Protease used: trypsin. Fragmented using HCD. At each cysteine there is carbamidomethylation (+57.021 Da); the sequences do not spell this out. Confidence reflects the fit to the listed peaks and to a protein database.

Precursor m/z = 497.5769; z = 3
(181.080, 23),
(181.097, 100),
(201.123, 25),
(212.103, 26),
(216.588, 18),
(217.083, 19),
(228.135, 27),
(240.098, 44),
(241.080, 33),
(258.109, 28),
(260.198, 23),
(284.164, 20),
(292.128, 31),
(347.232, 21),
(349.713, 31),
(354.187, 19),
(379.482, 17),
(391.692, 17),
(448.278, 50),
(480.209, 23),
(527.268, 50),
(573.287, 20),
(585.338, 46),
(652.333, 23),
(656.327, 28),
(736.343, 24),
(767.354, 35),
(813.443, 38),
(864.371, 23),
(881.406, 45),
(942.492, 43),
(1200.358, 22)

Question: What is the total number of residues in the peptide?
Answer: Residue count: 12.

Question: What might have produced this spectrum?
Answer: YQEQEDIHTSIK, 99%

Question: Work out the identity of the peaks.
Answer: 527.27 y9-NH3²⁺, 448.28 y4, 585.34 y5, 942.49 y8, 813.44 y7, 349.71 y6²⁺, 292.13 b2, 260.20 y2, 347.23 y3, 284.16 y5-H2O²⁺

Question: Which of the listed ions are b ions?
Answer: b2.

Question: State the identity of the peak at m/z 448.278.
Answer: For m/z 448.278, the assignment is y4: the last 4 residues (TSIK), charge 1+.

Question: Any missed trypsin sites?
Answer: The peptide contains none.